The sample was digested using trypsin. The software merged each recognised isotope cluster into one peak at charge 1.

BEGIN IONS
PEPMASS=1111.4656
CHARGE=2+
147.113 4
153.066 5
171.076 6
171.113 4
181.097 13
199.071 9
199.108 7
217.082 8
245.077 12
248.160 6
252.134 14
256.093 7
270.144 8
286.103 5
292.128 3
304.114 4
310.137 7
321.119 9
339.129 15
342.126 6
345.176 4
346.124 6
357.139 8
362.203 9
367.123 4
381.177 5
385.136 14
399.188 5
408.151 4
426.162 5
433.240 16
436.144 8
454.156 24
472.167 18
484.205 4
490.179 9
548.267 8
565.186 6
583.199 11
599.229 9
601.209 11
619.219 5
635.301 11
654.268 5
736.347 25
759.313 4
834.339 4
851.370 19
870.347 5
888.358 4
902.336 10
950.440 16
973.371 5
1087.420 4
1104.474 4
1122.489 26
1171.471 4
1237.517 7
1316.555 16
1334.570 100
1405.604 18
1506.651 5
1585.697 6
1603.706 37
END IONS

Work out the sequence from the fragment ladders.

Neutral mass 2220.917 Da (precursor m/z 1111.4656, 2+).

From the C-terminus, the y series, with water plus one proton (19.018) as its origin:
y1 147.113: +128.095 = K
y2 248.160: +101.047 = T
y3 362.203: +114.043 = N
y4 433.240: +71.037 = A
y5 548.267: +115.027 = D
y6 635.301: +87.034 = S
y7 736.347: +101.046 = T
y8 851.370: +115.023 = D
y9 950.440: +99.070 = V
y11 1122.489: +172.049 = possibly D + G
y12 1237.517: +115.028 = D
y13 1334.570: +97.053 = P
y14 1405.604: +71.034 = A
y15 1506.651: +101.047 = T
y16 1603.706: +97.055 = P
Going from the last y ion to the whole peptide (MH+): 618.22 = a gap, left open

From a start of one proton (1.007), the b ions read from the N-terminal end:
b ion 490.179: +489.172 = a gap, left open
b ion 619.219: +129.040 = E
b ion 888.358: +269.139 = a gap, left open

From these steps alone: <gap 489.172>EPTAPD<gap 172.049>VDTSDANTK.

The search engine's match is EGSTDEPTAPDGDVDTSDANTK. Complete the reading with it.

489.172: EGSTD, 489.171 by calculation
172.049: GD, 172.048 by calculation
Its calculated mass is 2220.914 Da, and the precursor gives 2220.917.

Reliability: 98%
Peak identities: {"y(1) +K": 147.113, "y(2) +T": 248.160, "y(3) +N": 362.203, "y(4) +A": 433.240, "y(5) +D": 548.267, "y(6) +S": 635.301, "y(7) +T": 736.347, "y(8) +D": 851.370, "y(9) +V": 950.440, "y(11) +GD": 1122.489, "y(12) +D": 1237.517, "y(13) +P": 1334.570, "y(14) +A": 1405.604, "y(15) +T": 1506.651, "y(16) +P": 1603.706, "b(5)": 490.179, "b(6) +E": 619.219, "b(9) +PTA": 888.358, "y(3)-NH3": 345.176, "y(8)-NH3": 834.339, "y(11)-H2O": 1104.474, "y(13)-H2O": 1316.555, "y(16)-H2O": 1585.697, "b(3)-H2O": 256.093, "b(4)-H2O": 357.139, "b(5)-H2O": 472.167, "b(6)-H2O": 601.209, "b(9)-H2O": 870.347, "PT-CO internal": 171.113, "PT-H2O internal": 181.097, "TD-H2O internal": 199.071, "PT internal": 199.108, "TD internal": 217.082, "DE internal": 245.077, "PTA-H2O internal": 252.134, "PTA internal": 270.144, "STD-H2O internal": 286.103, "STD internal": 304.114, "TDE internal": 346.124, "PDGD internal": 385.136, "EPTA internal": 399.188, "PDGDV internal": 484.205, "PDGDVD internal": 599.229}